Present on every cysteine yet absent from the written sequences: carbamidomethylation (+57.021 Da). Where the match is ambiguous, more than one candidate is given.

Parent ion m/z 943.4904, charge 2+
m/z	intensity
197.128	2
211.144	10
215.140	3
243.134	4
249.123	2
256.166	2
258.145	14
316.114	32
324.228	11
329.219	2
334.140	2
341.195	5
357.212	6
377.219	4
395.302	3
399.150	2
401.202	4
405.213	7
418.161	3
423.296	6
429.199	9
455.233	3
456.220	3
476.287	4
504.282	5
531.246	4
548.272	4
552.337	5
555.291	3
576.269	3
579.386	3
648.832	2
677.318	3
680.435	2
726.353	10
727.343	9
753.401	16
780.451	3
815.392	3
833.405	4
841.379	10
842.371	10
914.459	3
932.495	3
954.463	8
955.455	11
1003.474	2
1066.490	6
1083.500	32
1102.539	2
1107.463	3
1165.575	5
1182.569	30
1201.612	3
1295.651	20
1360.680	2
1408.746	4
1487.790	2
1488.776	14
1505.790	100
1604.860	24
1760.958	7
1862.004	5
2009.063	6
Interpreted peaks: 1295.651 [y12], 357.212 [b3], 504.282 [b4], 329.219 [a3], 476.287 [a4]
Best match: LDKFSGVSQSFIGELMK
Conf.: uncertain, 60%

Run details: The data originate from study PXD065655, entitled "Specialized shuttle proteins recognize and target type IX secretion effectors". The origin of the sample is Flavobacterium johnsoniae. Recorded for this sample: strain: CJ1827 (streptomycin-resistant derivative of ATCC 17061); material: cell lysate; medium: Casitone Yeast Extract (CYE); extract: anti-GFP co-immunoprecipitation after DSSO cross-linking. The digesting enzyme was trypsin. Recorded on Q Exactive Plus. The peak lists were processed by MaxQuant, which moves fragments of known charge to their 1+ m/z.